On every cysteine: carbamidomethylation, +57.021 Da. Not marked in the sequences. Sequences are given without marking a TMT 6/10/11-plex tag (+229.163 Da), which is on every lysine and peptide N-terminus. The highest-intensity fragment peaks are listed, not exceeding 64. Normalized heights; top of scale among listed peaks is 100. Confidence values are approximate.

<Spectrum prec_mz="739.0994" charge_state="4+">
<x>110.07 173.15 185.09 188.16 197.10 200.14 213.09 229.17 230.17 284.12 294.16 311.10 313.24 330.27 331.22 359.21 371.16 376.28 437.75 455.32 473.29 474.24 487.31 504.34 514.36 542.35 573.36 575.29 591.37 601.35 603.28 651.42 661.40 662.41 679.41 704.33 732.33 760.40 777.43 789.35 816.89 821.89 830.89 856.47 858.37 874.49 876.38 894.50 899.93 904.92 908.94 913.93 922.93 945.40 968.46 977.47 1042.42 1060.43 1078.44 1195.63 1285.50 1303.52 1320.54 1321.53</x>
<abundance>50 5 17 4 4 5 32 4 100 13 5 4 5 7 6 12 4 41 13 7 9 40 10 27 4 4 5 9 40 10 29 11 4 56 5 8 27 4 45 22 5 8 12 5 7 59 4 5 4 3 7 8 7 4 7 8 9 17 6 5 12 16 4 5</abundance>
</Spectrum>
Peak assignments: [(376.28, "y(1)"), (504.34, "y(2)"), (591.37, "y(3)"), (662.41, "y(4)"), (777.43, "y(5)"), (874.49, "y(6)"), (437.75, "y(6)++"), (1195.63, "y(9)"), (359.21, "b(1)"), (474.24, "b(2)"), (603.28, "b(3)"), (732.33, "b(4)"), (789.35, "b(5)"), (876.38, "b(6)"), (487.31, "y(2)-NH3"), (573.36, "y(3)-H2O"), (760.40, "y(5)-NH3"), (856.47, "y(6)-H2O"), (858.37, "b(6)-H2O"), (945.40, "b(7)-H3PO4"), (1060.43, "b(8)-H3PO4"), (1303.52, "b(11)-H3PO4"), (830.89, "b(12)-H3PO4++"), (922.93, "b(14)-H3PO4++"), (331.22, "a(1)"), (575.29, "a(3)"), (704.33, "a(4)"), (185.09, "PS internal"), (213.09, "PD internal"), (284.12, "PDA internal"), (371.16, "PDAS internal"), (455.32, "KP internal"), (473.29, "DK internal"), (542.35, "KPS internal"), (601.35, "GADK internal"), (679.41, "KPSH internal"), (110.07, "imm(H)"), (230.17, "intact tag")]
Leading candidate: EDEEGSS[+79.9663]DGADKPSHPDASQK (prob. 70%) or EDEEGS[+79.9663]SDGADKPSHPDASQK (prob. 15%) or EDEEGSSDGADKPS[+79.9663]HPDASQK (prob. 10%)
These differ only in where the modification sits.
Taxon: Mus musculus

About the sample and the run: Derived from Mus musculus.